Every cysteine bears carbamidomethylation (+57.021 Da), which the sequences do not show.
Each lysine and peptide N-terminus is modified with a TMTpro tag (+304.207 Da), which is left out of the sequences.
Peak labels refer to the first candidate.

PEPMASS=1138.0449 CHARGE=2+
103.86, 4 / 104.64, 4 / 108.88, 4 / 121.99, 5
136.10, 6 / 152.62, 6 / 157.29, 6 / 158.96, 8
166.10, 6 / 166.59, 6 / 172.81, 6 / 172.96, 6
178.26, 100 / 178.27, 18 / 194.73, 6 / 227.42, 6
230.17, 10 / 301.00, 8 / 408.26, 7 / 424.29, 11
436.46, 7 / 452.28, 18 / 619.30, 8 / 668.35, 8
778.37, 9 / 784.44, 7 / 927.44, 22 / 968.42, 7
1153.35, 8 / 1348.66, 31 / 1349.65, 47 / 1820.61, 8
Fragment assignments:
| m/z | ion |
|---|---|
| 778.37 | y6 |
| 1348.66 | y11 |
| 452.28 | b1 |
| 668.35 | b3 |
| 927.44 | b6 |
| 424.29 | a1 |
ID: FSESGDPSCLIMQSWAR
Reliability: 0.90
PTMs: only the fixed ones
Molecular formula: C92[13C]7H152N24[15N]2O31S2
Mass error: +0.8 ppm
Explained intensity: 24%
Protein: Spliceosome associated factor 3, U4/U6 recycling protein (Sart3, Q9JLI8)
Species: Mus musculus
Precursor neutral mass: 2274.075 Da
Residues whose order the peaks leave open: S2-E3, S4-D6, P7-I11, M12-R17

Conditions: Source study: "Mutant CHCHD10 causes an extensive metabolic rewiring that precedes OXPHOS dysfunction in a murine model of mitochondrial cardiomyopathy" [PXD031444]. Source species: Mus musculus. Conditions of this sample: material: heart. The enzyme used for digestion was trypsin. Instrument used: Orbitrap Fusion Lumos. Fragmentation used: HCD.